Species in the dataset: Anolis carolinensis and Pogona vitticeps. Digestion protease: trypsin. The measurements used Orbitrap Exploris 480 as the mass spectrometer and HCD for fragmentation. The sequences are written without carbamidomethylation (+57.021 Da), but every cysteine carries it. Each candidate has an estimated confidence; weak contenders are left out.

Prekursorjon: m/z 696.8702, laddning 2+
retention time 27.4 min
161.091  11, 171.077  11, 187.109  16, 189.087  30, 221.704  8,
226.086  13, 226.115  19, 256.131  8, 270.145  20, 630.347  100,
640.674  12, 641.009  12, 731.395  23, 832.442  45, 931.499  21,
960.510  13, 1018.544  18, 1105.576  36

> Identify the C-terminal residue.
Lysine (K)

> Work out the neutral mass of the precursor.
The value is 1391.726 Da, the product of (m/z − 1.00728) and 2.

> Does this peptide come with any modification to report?
No.

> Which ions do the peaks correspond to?
630.347 is y(6), 731.395 is y(7), 832.442 is y(8), 1018.544 is y(10), 1105.576 is y(11), 189.087 is b(2), 171.077 is b(2)-H2O, 270.145 is b(3)-H2O, 161.091 is a(2), 187.109 is int. SV

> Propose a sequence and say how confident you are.
TSVSSVTTPPSTTK
Estimated confidence: very high

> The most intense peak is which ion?
The annotation at m/z 630.347 is y(6), which stands for the last 6 residues (PPSTTK), charge 1+.

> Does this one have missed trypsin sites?
No missed sites.